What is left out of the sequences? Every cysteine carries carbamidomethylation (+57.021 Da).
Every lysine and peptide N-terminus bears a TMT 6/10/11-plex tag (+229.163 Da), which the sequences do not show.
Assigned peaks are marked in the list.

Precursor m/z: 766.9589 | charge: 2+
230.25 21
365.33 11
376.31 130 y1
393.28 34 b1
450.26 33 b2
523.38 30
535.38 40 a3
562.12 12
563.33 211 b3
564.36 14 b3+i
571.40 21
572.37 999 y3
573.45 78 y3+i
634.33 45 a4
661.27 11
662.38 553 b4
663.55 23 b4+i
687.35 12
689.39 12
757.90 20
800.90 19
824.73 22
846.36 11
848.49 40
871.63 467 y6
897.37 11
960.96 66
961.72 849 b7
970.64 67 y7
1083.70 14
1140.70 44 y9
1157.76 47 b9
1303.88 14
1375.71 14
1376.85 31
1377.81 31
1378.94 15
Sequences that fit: {"YGLVPSDPVK": 0.99}
Formula: C66[13C]8H119N13[15N]2O19
Theoretical neutral mass: 1531.9016 Da
Bonds covered: 6 of 9
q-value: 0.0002
Source protein: peptidylprolyl isomerase (PAPYR_7939, A0ABQ8UD62)
Protein positions: 78-87
Species: Paratrimastix pyriformis
Precursor neutral mass: 1531.903 Da
Order taken from the database: P5-D7, P8-V9

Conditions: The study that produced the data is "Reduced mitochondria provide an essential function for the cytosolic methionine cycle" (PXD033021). Organism(s): Paratrimastix pyriformis. Protease: trypsin. How were the spectra acquired? On Orbitrap Fusion, using CID. Low-resolution MS/MS; allow 0.5 m/z on fragment masses.